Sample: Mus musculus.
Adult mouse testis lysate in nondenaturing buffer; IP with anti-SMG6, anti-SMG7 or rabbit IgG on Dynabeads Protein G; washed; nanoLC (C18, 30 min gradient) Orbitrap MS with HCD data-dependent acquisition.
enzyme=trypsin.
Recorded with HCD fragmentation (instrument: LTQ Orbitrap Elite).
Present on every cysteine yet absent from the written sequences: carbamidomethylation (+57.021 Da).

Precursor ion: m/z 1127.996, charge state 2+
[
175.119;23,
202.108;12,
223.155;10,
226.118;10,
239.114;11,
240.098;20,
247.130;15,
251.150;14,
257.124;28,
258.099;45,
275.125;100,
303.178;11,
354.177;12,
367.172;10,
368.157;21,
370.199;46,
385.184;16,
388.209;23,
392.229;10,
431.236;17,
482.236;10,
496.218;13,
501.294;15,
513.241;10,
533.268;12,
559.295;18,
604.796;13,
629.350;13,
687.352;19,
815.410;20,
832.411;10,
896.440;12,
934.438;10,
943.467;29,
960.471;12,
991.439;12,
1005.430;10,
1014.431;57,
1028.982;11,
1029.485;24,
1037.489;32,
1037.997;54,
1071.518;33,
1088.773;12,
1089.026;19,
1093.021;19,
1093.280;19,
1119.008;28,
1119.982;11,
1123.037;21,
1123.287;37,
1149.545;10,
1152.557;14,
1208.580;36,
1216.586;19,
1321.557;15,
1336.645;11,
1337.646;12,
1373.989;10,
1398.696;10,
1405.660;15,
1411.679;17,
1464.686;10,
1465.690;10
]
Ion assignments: {"y6": 533.268, "y10": 991.439, "y14": 1321.557, "y20^2": 1014.431, "b8": 934.438, "b11": 1149.545, "y20-18^2": 1005.430, "b6-18": 687.352, "precursor-18^2": 1119.008}
Putative IDs:
* LNPHKDNDGASDEAEEGGSQGK: toss-up